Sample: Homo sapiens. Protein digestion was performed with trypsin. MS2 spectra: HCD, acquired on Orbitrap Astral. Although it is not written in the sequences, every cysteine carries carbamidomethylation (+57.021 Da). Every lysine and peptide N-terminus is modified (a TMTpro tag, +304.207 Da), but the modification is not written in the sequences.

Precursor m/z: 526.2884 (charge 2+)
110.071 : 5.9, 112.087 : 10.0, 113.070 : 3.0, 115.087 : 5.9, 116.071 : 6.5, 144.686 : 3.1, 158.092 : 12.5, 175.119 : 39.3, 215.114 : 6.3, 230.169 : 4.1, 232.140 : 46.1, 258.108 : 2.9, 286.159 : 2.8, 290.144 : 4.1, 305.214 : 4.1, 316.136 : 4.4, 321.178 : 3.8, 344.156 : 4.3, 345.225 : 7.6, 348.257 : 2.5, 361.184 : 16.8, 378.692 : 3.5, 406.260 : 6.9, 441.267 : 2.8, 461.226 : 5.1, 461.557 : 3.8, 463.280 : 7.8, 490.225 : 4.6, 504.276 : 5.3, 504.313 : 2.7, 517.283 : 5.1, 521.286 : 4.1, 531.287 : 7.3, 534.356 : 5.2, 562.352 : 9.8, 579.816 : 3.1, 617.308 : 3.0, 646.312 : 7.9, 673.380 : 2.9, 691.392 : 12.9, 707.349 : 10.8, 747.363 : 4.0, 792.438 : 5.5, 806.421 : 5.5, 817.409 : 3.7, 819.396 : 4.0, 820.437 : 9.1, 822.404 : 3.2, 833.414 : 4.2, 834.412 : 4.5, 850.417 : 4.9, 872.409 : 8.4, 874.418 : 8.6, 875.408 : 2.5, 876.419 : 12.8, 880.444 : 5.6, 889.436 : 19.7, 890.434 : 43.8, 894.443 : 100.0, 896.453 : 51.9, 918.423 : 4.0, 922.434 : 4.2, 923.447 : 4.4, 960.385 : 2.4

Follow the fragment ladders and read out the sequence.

Since the precursor at m/z 526.2884 has charge 2+, its neutral mass is 1050.562 Da.

y series, C-terminal end first, starting from the mass of water plus a proton (19.018):
y1 175.119: +156.101 = R
y2 232.140: +57.021 = G
y3 361.184: +129.044 = E
y4 490.225: +129.041 = E
y? 646.312: +156.087 = a gap that could be R, or G + V
Spacing between the final y ion and MH+: 405.26 = T with the terminal +304.21

With a proton (1.007) as the starting point, the b ladder from the N-terminus reads:
b1 406.260: +405.253 = T with the terminal +304.21
b2 463.280: +57.020 = G
b3 562.352: +99.072 = V
b4 691.392: +129.040 = E
b5 820.437: +129.045 = E
From the last b ion to the whole peptide (MH+ - H2O): 213.12 = a gap that could be G + R, or N + V

Matched to TGVEEGR, 1050.563 Da calc.

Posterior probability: 0.99
Identified fragments: 175.119 = y1; 232.140 = y2; 361.184 = y3; 490.225 = y4; 646.312 = y6; 406.260 = b1; 463.280 = b2; 562.352 = b3; 691.392 = b4; 820.437 = b5; 158.092 = y1-NH3; 215.114 = y2-NH3; 344.156 = y3-NH3; 673.380 = b4-H2O; 534.356 = a3; 792.438 = a5; 517.283 = p-H2O²⁺; 112.087 = immonium R-NH3; 305.214 = tag ion